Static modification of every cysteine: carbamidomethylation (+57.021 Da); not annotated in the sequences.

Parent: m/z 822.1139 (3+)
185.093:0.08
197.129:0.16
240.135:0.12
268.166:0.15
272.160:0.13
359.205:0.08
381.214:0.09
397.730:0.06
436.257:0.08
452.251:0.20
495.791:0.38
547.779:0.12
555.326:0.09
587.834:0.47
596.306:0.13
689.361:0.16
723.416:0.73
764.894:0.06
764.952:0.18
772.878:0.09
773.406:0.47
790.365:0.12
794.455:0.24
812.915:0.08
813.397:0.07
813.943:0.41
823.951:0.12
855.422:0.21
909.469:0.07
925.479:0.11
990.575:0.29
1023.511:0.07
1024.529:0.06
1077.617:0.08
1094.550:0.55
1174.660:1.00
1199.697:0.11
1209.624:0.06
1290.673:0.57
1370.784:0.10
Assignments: 359.205 is y3 +PSR, 555.326 is y5 +PV, 723.416 is y7 +PA, 794.455 is y8 +A, 397.730 is y8 2+, 990.575 is y10 +PV, 495.791 is y10 2+, 1077.617 is y11 +S, 1174.660 is y12 +P, 587.834 is y12 2+, 1370.784 is y14 +PV, 855.422 is b8, 1023.511 is b10 +PA, 1094.550 is b11 +A, 547.779 is b11 2+, 596.306 is b12 2+ +P, 1290.673 is b13 +V, 185.093 is int PS, 197.129 is int PV, 240.135 is int PAA, 268.166 is int VPA, 381.214 is int PVPS, 436.257 is int PVPAA, 452.251 is int PSPVA
Peptide: GQSEEKPVPAAPVPSPVAPAPVPSR
Reliability: 0.90
Could also be: nothing close
Modifications: none | Chemical formula: C110H178N30O34 | Error: +3.1 ppm | Protein's organism: Homo sapiens | Neutral mass: 2463.320 Da | Order not fixed by the main ion series: G1-V8, P9-A10, P16-V17, P19-A20, P21-V22, P23-R25

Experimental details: The sample analysed here came from Homo sapiens. Conditions of this sample: strain: U2OS; material: cells; time: 2 h; extract: TiO2 phosphopeptide enrichment; method: SILAC; Q Exactive; fraction: TiO2 round 2, SCX fraction 03. MS2 fragmentation method: HCD.